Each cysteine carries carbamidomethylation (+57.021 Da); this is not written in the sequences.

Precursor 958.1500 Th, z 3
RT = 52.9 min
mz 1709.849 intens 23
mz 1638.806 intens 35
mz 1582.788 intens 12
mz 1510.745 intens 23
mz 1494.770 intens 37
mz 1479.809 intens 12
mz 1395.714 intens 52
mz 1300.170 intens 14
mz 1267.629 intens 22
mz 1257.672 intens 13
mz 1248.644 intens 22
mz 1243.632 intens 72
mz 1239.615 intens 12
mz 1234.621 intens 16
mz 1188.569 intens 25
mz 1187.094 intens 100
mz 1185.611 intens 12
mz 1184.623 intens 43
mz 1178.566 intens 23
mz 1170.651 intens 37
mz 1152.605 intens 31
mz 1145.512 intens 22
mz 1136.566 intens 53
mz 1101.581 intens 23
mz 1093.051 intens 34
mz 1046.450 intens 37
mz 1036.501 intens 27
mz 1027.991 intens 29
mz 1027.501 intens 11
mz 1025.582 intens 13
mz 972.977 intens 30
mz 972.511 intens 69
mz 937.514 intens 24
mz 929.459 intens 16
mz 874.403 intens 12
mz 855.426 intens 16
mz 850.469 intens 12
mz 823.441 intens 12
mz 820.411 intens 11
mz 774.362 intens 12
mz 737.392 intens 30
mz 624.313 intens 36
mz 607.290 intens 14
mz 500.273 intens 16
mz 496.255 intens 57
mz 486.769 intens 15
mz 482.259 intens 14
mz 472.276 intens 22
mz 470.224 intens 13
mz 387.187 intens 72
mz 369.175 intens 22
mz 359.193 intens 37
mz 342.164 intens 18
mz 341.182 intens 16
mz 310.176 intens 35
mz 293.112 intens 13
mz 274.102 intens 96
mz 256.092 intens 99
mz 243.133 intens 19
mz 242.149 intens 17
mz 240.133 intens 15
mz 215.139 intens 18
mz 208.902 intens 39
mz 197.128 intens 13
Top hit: GSEILTSLQSFAGADKDSQSLLQWYK
How sure: confident
Monoisotopic mass: 2871.4291 Da; Mass error: -0.3 ppm; Explained intensity: 66%; Bond coverage: 17 of 25; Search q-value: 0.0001; Protein: OB-fold nucleic acid binding domain-containing protein (TGGT1_203170, S7W3V1); Position in protein: 445-470; Neutral mass: 2871.428 Da
Ions assigned: 310.176 = y2; 496.255 = y3; 624.313 = y4; 737.392 = y5; 937.514 = y7; 1152.605 = y9; 1267.629 = y10; 1395.714 = y11; 1510.745 = y12; 1638.806 = y14; 1709.849 = y15; 855.426 = y15 2+; 1036.501 = y18 2+; 1093.051 = y19 2+; 1136.566 = y20 2+; 1187.094 = y21 2+; 1243.632 = y22 2+; 1300.170 = y23 2+; 274.102 = b3; 387.187 = b4; 500.273 = b5; 1234.621 = b12; 607.290 = y4-NH3; 1027.501 = y18-H2O 2+; 1027.991 = y18-NH3 2+; 1178.566 = y21-NH3 2+; 256.092 = b3-H2O; 369.175 = b4-H2O; 482.259 = b5-H2O; 359.193 = a4; 472.276 = a5; 197.128 = int LT-H2O; 215.139 = int LT; 242.149 = int LQ; 243.133 = int EI

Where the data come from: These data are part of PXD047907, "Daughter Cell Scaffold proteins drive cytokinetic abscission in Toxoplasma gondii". Sample source (organism): Toxoplasma gondii GT1. Digest: trypsin. Analysis was carried out on Q Exactive.